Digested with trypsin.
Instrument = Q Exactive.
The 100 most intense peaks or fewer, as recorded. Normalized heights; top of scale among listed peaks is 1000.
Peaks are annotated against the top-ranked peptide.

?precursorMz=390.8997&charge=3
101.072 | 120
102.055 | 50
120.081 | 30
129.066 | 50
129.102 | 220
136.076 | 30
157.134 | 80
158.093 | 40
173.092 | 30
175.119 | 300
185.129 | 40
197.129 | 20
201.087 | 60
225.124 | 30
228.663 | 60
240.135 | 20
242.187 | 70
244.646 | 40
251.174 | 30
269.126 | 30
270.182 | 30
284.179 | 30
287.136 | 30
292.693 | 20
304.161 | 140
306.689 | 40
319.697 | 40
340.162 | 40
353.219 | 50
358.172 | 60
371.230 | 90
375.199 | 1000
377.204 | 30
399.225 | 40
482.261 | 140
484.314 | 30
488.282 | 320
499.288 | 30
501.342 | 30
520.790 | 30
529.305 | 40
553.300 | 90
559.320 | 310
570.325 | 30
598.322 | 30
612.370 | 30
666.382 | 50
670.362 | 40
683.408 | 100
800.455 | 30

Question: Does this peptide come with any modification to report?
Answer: No, there is none to report.

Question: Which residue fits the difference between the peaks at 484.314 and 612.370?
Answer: Gap: 128.056 | Match: glutamine (Q) | Residue mass: 128.059

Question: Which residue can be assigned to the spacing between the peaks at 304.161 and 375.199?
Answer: The two peaks differ by 71.038; this matches alanine (A), residue mass 71.037.

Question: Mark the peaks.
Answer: 101.072 is Q immonium | 102.055 is E immonium | 157.134 is int AI-CO | 158.093 is y1-NH3 | 173.092 is int AE-CO | 175.119 is y1 | 185.129 is int AI | 201.087 is int AE | 242.187 is b2 | 244.646 is y4^2 | 287.136 is y2-NH3 | 304.161 is y2 | 306.689 is b5^2 | 353.219 is b3-H2O | 358.172 is y3-NH3 | 371.230 is b3 | 375.199 is y3 | 484.314 is b4 | 488.282 is y4 | 499.288 is int KELQ | 520.790 is y9-NH3^2 | 529.305 is y9^2 | 559.320 is y5 | 612.370 is b5 | 666.382 is b6-NH3 | 683.408 is b6 | 800.455 is y7

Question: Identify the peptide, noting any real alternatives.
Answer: LKELQAIAER (very strong, 99%)

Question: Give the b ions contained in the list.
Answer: b2, b3, b4, b5 and b6.